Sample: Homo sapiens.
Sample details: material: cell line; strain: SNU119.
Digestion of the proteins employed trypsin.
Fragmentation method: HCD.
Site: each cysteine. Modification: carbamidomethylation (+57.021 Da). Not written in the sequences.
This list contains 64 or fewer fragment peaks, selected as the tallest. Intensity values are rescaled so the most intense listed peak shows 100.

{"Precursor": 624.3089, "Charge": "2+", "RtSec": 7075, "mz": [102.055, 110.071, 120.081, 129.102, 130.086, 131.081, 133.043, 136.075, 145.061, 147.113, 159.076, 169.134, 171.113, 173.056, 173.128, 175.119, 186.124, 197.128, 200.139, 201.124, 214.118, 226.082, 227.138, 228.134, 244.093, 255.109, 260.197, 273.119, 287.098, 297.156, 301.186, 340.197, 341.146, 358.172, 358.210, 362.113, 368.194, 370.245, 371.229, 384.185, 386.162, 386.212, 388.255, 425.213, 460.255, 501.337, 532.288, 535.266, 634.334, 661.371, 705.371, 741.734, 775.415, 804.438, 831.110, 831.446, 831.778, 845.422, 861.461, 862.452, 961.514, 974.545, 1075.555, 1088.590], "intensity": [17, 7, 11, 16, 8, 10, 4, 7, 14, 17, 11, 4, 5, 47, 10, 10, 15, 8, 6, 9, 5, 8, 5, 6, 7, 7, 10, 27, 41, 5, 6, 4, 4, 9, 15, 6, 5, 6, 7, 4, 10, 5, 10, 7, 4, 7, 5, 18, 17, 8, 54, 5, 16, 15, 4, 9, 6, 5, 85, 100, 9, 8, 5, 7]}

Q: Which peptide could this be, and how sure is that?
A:
#1 (carb)-ENVSNCIQLK - 0.99

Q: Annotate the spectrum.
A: 102.055 E immonium | 129.102 y1-H2O | 130.086 y1-NH3 | 133.043 C(cam) immonium | 145.061 a1 | 147.113 y1 | 173.056 b1 | 260.197 y2 | 287.098 b2 | 358.172 a3 | 362.113 internal-SNC | 370.245 y3-H2O | 371.229 y3-NH3 | 388.255 y3 | 501.337 y4 | 661.371 y5 | 775.415 y6 | 845.422 y7-NH3 | 862.452 y7 | 961.514 y8 | 1075.555 y9